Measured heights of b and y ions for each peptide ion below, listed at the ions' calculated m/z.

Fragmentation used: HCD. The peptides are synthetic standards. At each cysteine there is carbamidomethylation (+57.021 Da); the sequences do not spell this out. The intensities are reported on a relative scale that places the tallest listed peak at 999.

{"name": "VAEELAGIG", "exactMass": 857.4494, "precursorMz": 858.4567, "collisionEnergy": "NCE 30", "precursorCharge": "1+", "peaks": [[171.113, 579, "b2"], [189.123, 80, "y2"], [246.145, 70, "y3"], [300.155, 669, "b3"], [317.182, 80, "y4"], [429.198, 999, "b4"], [430.266, 80, "y5"], [542.282, 569, "b5"], [613.319, 440, "b6"], [670.341, 999, "b7"], [783.425, 150, "b8"]]}

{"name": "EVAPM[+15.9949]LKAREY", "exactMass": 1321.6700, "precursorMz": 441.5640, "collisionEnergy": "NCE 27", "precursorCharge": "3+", "peaks": [[229.118, 20, "b2"], [463.742, 110, "y7(2+)"], [467.225, 10, "y3"], [506.784, 10, "b9(2+)"], [512.268, 999, "y8(2+)"], [538.262, 50, "y4"], [547.787, 649, "y9(2+)"], [597.321, 20, "y10(2+)"], [666.357, 40, "y5"], [779.441, 60, "y6"], [926.476, 20, "y7"]]}

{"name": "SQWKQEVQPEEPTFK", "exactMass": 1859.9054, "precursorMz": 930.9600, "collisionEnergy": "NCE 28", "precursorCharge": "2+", "peaks": [[147.113, 41, "y1"], [216.098, 347, "b2"], [294.181, 102, "y2"], [395.229, 20, "y3"], [402.177, 184, "b3"], [492.282, 612, "y4"], [530.272, 61, "b4"], [621.324, 143, "y5"], [658.331, 163, "b5"], [730.375, 204, "y12(2+)"], [750.367, 20, "y6"], [787.373, 163, "b6"], [823.415, 367, "y13(2+)"], [847.420, 999, "y7"], [857.907, 20, "b14(2+)"], [886.442, 184, "b7"], [887.444, 41, "y14(2+)"], [975.478, 184, "y8"], [1014.500, 326, "b8"], [1074.547, 204, "y9"], [1203.589, 285, "y10"], [1240.596, 61, "b10"], [1331.648, 367, "y11"], [1369.638, 184, "b11"], [1459.743, 143, "y12"], [1645.822, 61, "y13"]]}

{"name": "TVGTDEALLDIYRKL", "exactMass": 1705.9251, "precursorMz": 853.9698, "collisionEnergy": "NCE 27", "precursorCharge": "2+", "peaks": [[201.123, 300, "b2"], [258.145, 80, "b3"], [260.197, 100, "y2"], [359.193, 60, "b4"], [416.298, 120, "y3"], [474.219, 110, "b5"], [552.842, 20, "y9(2+)"], [579.361, 240, "y4"], [603.262, 40, "b6"], [617.364, 60, "y10(2+)"], [674.299, 70, "b7"], [674.877, 60, "y11(2+)"], [692.445, 350, "y5"], [724.375, 40, "b13(2+)"], [725.401, 120, "y12(2+)"], [753.912, 999, "y13(2+)"], [787.383, 70, "b8"], [788.422, 120, "b14(2+)"], [803.446, 130, "y14(2+)"], [807.472, 470, "y6"], [900.467, 40, "b9"], [920.556, 470, "y7"], [1015.494, 100, "b10"], [1033.641, 290, "y8"], [1104.678, 260, "y9"], [1128.578, 20, "b11"], [1233.720, 190, "y10"], [1348.747, 180, "y11"], [1447.743, 60, "b13"], [1449.795, 30, "y12"], [1506.816, 370, "y13"]]}

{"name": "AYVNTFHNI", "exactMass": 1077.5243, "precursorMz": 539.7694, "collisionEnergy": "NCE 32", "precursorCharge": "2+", "peaks": [[132.102, 30, "y1"], [235.108, 999, "b2"], [246.145, 60, "y2"], [316.164, 10, "y5(2+)"], [334.176, 70, "b3"], [383.204, 649, "y3"], [530.272, 180, "y4"], [631.320, 230, "y5"], [745.363, 679, "y6"], [844.431, 609, "y7"], [1007.495, 30, "y8"]]}